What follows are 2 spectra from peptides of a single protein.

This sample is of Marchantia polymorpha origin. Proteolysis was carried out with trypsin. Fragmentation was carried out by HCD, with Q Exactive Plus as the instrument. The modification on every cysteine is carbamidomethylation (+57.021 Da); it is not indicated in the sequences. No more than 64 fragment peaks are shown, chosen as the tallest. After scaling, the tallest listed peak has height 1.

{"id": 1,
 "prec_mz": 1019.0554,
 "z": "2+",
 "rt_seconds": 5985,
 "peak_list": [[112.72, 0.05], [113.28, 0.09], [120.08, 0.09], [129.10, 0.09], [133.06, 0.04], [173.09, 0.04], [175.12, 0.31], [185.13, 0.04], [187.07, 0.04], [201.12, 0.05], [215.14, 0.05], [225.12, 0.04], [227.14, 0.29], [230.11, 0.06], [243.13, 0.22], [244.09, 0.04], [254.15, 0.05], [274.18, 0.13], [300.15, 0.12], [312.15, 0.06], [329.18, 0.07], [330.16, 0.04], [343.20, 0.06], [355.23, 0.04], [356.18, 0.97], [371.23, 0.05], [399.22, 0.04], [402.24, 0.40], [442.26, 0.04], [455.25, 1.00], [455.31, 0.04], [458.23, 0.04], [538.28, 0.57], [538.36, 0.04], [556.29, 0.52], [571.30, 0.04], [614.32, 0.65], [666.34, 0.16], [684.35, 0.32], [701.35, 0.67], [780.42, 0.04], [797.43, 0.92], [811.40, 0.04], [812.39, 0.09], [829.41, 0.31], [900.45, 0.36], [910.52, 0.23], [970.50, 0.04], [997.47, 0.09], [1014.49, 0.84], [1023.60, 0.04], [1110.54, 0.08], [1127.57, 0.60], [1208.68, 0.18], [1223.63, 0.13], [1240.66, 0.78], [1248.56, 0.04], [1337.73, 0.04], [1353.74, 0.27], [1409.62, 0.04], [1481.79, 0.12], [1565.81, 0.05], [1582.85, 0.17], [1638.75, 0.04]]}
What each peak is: 175.12 (y1+ +R); 274.18 (y2+ +V); 402.24 (y4+ +GA); 614.32 (y6+ +PD); 701.35 (y7+ +S); 829.41 (y8+ +Q); 900.45 (y9+ +A); 1014.49 (y10+ +N); 1127.57 (y11+ +L); 1240.66 (y12+ +L); 1353.74 (y13+ +I); 1481.79 (y14+ +Q); 1582.85 (y15+ +T); 227.14 (b2+ +(ac)-AL); 356.18 (b3+ +E); 455.25 (b4+ +V); 556.29 (b5+ +T); 684.35 (b6+ +Q); 797.43 (b7+ +I); 910.52 (b8+ +L); 1023.60 (b9+ +L); 1208.68 (b11+ +NA); 811.40 (y8-H2O+); 812.39 (y8-NH3+); 997.47 (y10-NH3+); 1110.54 (y11-NH3+); 1223.63 (y12-NH3+); 1565.81 (y15-NH3+); 538.28 (b5-H2O+); 666.34 (b6-H2O+); 201.12 (int(VT)); 215.14 (int(LE-CO)); 225.12 (int(LE-H2O)); 230.11 (int(TQ)); 243.13 (int(LE)); 244.09 (int(DGA)); 312.15 (int(EVT-H2O)); 329.18 (int(VTQ)); 330.16 (int(EVT)); 343.20 (int(TQI)); 355.23 (int(QIL)); 442.26 (int(VTQI))
ID: (ac)-ALEVTQILLNAQSPDGAVR
Estimated probability: 99%
Runners-up: n/a

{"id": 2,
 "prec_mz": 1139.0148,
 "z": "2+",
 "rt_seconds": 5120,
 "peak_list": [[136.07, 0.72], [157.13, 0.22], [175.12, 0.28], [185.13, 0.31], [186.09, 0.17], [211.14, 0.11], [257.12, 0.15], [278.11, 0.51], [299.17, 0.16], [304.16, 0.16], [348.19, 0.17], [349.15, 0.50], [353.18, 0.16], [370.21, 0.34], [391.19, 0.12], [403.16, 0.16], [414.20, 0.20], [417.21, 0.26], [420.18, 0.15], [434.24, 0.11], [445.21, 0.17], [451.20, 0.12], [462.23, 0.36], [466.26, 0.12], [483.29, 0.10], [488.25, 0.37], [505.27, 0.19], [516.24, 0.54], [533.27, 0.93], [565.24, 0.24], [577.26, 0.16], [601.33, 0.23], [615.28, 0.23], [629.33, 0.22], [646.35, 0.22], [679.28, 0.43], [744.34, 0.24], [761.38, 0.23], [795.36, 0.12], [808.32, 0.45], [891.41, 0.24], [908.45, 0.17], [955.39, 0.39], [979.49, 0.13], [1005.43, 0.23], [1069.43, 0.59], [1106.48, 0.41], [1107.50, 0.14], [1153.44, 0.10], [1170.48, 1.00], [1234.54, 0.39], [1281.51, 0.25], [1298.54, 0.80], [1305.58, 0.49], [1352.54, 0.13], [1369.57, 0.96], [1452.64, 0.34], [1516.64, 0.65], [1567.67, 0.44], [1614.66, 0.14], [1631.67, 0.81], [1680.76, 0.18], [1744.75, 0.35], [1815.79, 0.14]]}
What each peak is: 175.12 (y1+ +R); 304.16 (y2+ +E); 451.20 (y3+ +M(ox)); 565.24 (y4+ +N); 679.28 (y5+ +N); 808.32 (y6+ +E); 955.39 (y7+ +F); 1069.43 (y8+ +N); 1170.48 (y9+ +T); 1298.54 (y10+ +Q); 1369.57 (y11+ +A); 1516.64 (y12+ +F); 1631.67 (y13+ +D); 1744.75 (y14+ +L); 1815.79 (y15+ +A); 185.13 (b2+ +AL); 348.19 (b3+ +Y); 462.23 (b4+ +N); 533.27 (b5+ +A); 646.35 (b6+ +L); 761.38 (b7+ +D); 908.45 (b8+ +F); 979.49 (b9+ +A); 615.28 (y5-CH4SO+); 1005.43 (y8-CH4SO+); 1106.48 (y9-CH4SO+); 1153.44 (y9-NH3+); 1234.54 (y10-CH4SO+); 1281.51 (y10-NH3+); 1305.58 (y11-CH4SO+); 1352.54 (y11-NH3+); 1452.64 (y12-CH4SO+); 1567.67 (y13-CH4SO+); 1614.66 (y13-NH3+); 1680.76 (y14-CH4SO+); 445.21 (b4-NH3+); 516.24 (b5-NH3+); 629.33 (b6-NH3+); 157.13 (a2+); 434.24 (a4+); 505.27 (a5+); 186.09 (int(NA)); 278.11 (int(YN)); 299.17 (int(NAL)); 349.15 (int(YNA)); 391.19 (int(LYN)); 414.20 (int(NALD)); 136.07 (immonium Y)
ID: ALYNALDFAQTNFENNM(ox)ER
Estimated probability: 99%
Runners-up: n/a

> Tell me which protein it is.
Importin N-terminal domain-containing protein (AXG93_369s1380, A0A176VSM4).

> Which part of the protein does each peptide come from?
ALEVTQILLNAQSPDGAVR (2-20), ALYNALDFAQTNFENNMER (203-221).

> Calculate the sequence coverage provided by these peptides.
The peptides include 38 of the 874 residues of the protein (4%).